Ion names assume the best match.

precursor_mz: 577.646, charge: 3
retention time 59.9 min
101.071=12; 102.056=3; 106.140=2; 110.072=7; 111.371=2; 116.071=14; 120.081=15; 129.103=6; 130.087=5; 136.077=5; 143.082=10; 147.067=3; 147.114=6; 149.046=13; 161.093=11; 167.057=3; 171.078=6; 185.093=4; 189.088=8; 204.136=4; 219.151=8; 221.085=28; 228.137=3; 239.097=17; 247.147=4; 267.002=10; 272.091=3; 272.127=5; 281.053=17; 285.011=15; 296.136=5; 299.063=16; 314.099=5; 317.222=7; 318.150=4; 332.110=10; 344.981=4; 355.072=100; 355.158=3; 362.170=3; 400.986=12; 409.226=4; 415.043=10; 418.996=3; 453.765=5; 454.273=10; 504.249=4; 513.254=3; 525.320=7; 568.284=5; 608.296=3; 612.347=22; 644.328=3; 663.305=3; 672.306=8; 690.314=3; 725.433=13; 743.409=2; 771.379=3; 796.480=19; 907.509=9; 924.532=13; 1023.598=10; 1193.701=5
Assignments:
612.35	y6
796.48	y8
924.53	y9
725.43	y7
101.07	imm(Q)
161.09	a2
454.27	y4
1023.60	y10
907.51	y9-NH3
189.09	b2
110.07	imm(H)
317.22	y3
525.32	y5
147.11	y1
171.08	b2-H2O
129.10	y1-H2O
130.09	y1-NH3
453.77	y9-H2O++
1193.70	y12
296.14	SAH internal
272.13	b3-H2O
318.15	M(ox)GL internal
204.14	y2
644.33	b7-CH4SO
690.31	b7-H2O
Proposed peptide: STTTM(ox)GLVQALSAHLGK
Assignment confidence: 99%
Mods: oxidation on M5
Bond coverage: 12 of 16
Source protein: C-1-tetrahydrofolate synthase, mitochondrial (MIS1, P09440)
Order not fixed by the main ion series: S1-T2, T3-M5, G6-L7

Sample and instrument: Biological source: Saccharomyces cerevisiae. The protease here was trypsin. Fragmentation method: HCD.